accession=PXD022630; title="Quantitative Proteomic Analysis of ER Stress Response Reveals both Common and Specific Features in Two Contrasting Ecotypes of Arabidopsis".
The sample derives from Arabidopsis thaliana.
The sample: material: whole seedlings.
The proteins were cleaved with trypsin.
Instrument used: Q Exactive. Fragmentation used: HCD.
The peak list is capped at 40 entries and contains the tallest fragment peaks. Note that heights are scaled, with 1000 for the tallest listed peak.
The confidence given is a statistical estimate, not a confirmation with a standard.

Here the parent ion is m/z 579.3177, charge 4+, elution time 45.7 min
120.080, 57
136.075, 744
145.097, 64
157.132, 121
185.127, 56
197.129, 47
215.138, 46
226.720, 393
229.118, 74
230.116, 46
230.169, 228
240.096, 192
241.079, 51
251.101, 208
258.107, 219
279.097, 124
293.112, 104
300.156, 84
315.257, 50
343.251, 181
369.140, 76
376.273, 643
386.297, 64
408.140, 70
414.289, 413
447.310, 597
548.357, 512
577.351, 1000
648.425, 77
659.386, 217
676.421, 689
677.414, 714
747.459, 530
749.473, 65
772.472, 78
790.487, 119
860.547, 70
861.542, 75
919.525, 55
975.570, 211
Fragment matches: 136.08 (immonium Y); 157.13 (internal AL-28); 185.13 (internal AL); 229.12 (internal LD); 230.12 (internal EQ-28); 230.17 (intact tag); 240.10 (internal EQ-18); 251.10 (internal DY-28); 258.11 (internal EQ); 279.10 (internal DY); 293.11 (internal YE); 300.16 (internal ALD); 315.26 (a1); 343.25 (b1); 376.27 (y1); 386.30 (a2); 408.14 (internal DYE); 414.29 (b2); 447.31 (y2); 548.36 (y3); 577.35 (b3); 648.43 (a4); 659.39 (y4-18); 676.42 (b4); 747.46 (b5); 772.47 (y5-18); 790.49 (y5); 860.55 (b6); 861.54 (b6+i); 919.53 (y6); 975.57 (b7)
Plausible peptides:
1. [TMT6plex]-LAYVALDYEQELETAK[TMT6plex] (confidence 0.99)
Modifications: a TMT 6/10/11-plex tag on the N-terminus and a TMT 6/10/11-plex tag on K16; Formula: C100[13C]8H170N20[15N]2O33; Mass error: -4.0 ppm; Backbone bonds with an ion: 12 of 15; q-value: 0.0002; Organism: Arabidopsis thaliana